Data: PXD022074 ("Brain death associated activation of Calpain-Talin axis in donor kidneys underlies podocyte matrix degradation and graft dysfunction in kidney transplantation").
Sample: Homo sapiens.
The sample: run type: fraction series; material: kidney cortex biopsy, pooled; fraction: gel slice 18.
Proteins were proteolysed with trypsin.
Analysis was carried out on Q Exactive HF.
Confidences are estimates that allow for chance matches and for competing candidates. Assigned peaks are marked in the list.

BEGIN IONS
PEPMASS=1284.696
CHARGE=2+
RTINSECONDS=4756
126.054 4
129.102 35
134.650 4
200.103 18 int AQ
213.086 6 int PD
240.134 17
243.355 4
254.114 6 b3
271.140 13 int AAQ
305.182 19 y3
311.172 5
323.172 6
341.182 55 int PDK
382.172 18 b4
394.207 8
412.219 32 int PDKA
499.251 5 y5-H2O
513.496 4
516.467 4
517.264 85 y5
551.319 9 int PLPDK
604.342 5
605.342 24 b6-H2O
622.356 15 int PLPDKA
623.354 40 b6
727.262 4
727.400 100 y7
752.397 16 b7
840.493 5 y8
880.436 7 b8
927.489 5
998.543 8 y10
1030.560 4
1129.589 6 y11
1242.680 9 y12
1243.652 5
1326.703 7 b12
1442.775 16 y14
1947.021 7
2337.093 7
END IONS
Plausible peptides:
- [Gln->pyro-Glu]-QAAQKLEQFVSILMASIPLPDKAS (confidence 0.99)
Formula: C116H190N28O35S | Calculated monoisotopic mass: 2567.3669 Da | Organism: Homo sapiens | Order not fixed by the main ion series: Q1-A3, K5-L6, F9-V10, S11-I12, A15-S16, P18-L19, P20-D21, K22-S24